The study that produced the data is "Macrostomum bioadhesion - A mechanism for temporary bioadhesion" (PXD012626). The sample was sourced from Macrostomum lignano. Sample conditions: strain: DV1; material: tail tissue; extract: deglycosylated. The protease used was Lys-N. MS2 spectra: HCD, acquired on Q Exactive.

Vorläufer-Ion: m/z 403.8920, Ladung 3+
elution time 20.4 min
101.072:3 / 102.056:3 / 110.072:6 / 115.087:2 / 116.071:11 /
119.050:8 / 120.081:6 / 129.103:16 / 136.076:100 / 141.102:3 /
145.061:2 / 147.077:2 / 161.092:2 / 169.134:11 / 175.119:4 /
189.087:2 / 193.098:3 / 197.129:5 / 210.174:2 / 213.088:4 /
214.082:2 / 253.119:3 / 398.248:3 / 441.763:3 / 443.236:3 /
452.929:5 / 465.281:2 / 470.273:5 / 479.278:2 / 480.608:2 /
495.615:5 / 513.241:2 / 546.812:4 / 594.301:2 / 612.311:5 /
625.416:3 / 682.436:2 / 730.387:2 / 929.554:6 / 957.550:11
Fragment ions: 253.119 (y2 +YA), 625.416 (b5), 957.550 (b9), 479.278 (b9²⁺), 398.248 (b7-H2O²⁺), 441.763 (b8-H2O²⁺), 470.273 (b9-H2O²⁺), 929.554 (a9), 145.061 (internal SG), 161.092 (internal TS-CO), 189.087 (internal TS), 101.072 (immonium Q), 136.076 (immonium Y)
Candidates, best first: {"KVRIQTSSGYA": "tentative, 60%"}